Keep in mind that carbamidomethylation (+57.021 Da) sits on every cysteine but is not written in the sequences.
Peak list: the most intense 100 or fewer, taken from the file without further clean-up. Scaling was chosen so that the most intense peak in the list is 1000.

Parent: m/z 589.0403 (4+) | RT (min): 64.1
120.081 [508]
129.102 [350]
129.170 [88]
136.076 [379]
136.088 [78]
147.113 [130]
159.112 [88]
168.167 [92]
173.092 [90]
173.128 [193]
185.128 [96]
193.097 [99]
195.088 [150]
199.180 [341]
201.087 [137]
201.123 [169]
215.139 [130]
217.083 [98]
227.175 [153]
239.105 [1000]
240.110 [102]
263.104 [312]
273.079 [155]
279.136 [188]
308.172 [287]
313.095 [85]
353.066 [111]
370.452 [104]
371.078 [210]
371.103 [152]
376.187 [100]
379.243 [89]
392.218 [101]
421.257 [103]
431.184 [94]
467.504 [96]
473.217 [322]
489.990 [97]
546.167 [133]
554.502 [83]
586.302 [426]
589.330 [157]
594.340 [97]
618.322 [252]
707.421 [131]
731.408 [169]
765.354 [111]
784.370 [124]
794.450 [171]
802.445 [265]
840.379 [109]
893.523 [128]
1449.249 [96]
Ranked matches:
- KHISQISVAEDDDESLLGHLM(+15.99): 0.90
Modified residues: oxidation on M21 | Molecular formula: C99H161N27O37S | Precursor error: +2.3 ppm | Intensity explained: 19% | Source protein: Adenosine 5'-monophosphoramidase HINT1 (HINT1, P49773) | Species: Homo sapiens | Measured neutral mass: 2352.132 Da
Annotated peaks:
y2-CH4SO	215.14
y2	279.14
b3	379.24
y4	473.22
y5	586.30
b5	594.34
b6	707.42
b14²⁺	784.37
b7	794.45
b8	893.52

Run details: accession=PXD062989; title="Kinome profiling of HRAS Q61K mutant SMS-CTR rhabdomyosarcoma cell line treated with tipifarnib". The sample derives from Homo sapiens. Recorded for this sample: strain: SMS-CTR; material: rhabdomyosarcoma cell line; genotype: HRAS Q61K mutant; extract: multiplexed kinase inhibitor bead enrichment. Protease for the digest: trypsin. Setup: Q Exactive HF, HCD.